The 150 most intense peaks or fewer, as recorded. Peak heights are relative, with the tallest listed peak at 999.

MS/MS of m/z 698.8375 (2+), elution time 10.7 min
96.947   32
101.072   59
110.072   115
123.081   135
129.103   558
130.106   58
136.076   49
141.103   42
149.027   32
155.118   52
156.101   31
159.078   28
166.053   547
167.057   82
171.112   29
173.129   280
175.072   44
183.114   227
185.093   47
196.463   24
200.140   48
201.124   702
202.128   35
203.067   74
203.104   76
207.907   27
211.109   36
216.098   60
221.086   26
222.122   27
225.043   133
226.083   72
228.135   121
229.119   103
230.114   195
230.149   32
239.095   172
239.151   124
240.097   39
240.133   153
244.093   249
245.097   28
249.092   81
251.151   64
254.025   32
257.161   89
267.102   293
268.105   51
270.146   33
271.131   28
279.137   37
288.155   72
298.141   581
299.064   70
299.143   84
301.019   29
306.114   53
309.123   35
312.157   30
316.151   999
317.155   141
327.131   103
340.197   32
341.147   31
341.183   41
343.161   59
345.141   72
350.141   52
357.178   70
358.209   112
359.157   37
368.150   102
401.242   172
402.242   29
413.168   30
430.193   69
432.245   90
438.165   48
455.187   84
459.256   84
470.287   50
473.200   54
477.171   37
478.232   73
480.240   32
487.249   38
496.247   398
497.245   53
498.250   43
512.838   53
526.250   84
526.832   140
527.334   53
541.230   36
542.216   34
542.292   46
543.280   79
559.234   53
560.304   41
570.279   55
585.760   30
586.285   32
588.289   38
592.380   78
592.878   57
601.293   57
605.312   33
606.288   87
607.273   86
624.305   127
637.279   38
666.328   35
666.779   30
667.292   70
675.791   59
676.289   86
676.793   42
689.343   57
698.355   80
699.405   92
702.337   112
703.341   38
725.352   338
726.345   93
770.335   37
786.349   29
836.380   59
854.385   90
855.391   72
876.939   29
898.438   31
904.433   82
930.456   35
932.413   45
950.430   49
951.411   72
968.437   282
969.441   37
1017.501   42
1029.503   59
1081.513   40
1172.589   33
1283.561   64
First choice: ISDINETQKTTM(ox)
Estimated confidence: 99%
PTMs: oxidation on M12
Precursor mass error: +3.8 ppm
Share of listed intensity explained: 63%
Bonds covered: 10 of 11
From protein: Peroxiredoxin (bcp3, A0A0K2GCR5)
Ions assigned: 316.151 -> b_3; 201.124 -> b_2; 298.141 -> b_3-H2O; 166.053 -> y_1; 496.247 -> y_4; 725.352 -> y_6; 267.102 -> y_2; 968.437 -> y_8; 173.129 -> a_2; 244.093 -> internal NE; 183.114 -> b_2-H2O; 230.114 -> internal TQ; 317.155 -> b_3 13C; 624.305 -> y_5; 228.135 -> internal IN; 358.209 -> internal TQK; 327.131 -> internal NET-H2O; 229.119 -> internal DI; 368.150 -> y_3; 432.245 -> y_4-CH4SO; 854.385 -> y_7; 257.161 -> internal QK; 606.288 -> y_5-H2O; 607.273 -> y_5-NH3; 299.143 -> b_3-H2O 13C; 459.256 -> internal TQKT; 526.250 -> b_5-NH3; 904.433 -> y_8-CH4SO; 167.057 -> y_1 13C; 249.092 -> y_2-H2O; 543.280 -> b_5; 203.104 -> y_2-CH4SO; 203.067 -> internal SD; 478.232 -> y_4-H2O; 288.155 -> a_3; 226.083 -> internal NE-H2O; 345.141 -> internal NET; 855.391 -> y_7 13C; 951.411 -> y_8-NH3; 357.178 -> internal INE; 430.193 -> internal SDIN; 216.098 -> internal NE-CO; 343.161 -> internal DIN; 836.380 -> y_7-H2O; 101.072 -> imm. Q; 473.200 -> internal NETQ; 350.141 -> y_3-H2O; 268.105 -> y_2 13C; 950.430 -> y_8-H2O; 200.140 -> internal IN-CO; 175.072 -> internal SD-CO; 560.304 -> y_5-CH4SO; 1081.513 -> y_9; 487.249 -> internal ETQK; 969.441 -> y_8 13C; 359.157 -> internal ETQ; 202.128 -> b_2 13C; 340.197 -> internal TQK-H2O; 230.149 -> internal KT; 341.147 -> internal ETQ-H2O; 245.097 -> internal NE 13C

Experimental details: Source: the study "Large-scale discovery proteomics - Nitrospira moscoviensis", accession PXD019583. Source organism: Nitrospira moscoviensis. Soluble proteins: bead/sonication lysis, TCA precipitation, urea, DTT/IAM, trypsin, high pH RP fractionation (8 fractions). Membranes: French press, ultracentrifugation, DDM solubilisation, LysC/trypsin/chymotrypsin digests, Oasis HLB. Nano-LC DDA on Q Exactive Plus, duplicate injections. Recorded for this sample: strain: M-1; genome: NZ_CP011801.1; material: cells; medium: NOB mineral salts medium with nitrite; setting: membrane bioreactor, steady state; extract: membrane protein fraction (DDM solubilised). The protease used was chymotrypsin.